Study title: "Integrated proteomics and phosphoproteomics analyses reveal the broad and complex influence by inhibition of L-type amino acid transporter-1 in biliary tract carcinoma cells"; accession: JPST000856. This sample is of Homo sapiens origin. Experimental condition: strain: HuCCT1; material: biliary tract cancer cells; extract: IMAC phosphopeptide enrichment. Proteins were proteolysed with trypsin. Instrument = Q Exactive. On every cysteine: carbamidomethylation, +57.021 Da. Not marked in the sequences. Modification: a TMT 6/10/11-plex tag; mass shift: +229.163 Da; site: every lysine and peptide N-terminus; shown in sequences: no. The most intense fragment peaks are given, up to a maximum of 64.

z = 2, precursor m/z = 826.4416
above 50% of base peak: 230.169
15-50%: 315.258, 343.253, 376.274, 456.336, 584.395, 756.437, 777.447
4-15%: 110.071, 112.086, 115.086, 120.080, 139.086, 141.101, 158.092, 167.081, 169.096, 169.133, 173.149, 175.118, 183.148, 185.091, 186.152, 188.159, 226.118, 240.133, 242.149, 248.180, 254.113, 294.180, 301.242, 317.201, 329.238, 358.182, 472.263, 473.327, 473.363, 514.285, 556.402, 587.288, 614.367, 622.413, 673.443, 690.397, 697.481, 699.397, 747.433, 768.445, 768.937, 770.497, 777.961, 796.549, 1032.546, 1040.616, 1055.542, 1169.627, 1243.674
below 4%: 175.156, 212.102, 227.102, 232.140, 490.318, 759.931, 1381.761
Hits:
#1 LLQLVEDRGS[Phospho]GR, 0.99
Modified residues: phosphorylation on S10; Chemical formula: C64[13C]4H120N20[15N]O24P; Cleavages seen: 8 of 11; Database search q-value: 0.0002; Observed mass: 1650.869 Da; Order not shown by the fragments: E6-D7, R8-S10
Peak identities:
ion	m/z
tag ion	230.169
b1	343.253
a1	315.258
b3	584.395
prec-H3PO4 2+	777.447
b2	456.336
b4	697.481
y1	175.118
y4-H3PO4	358.182
y5-H3PO4	514.285
a3	556.402
b5	796.549
y1-NH3	158.092
b7	1040.616
immonium R-NH3	112.086
b11-H3PO4 2+	690.397
y2	232.140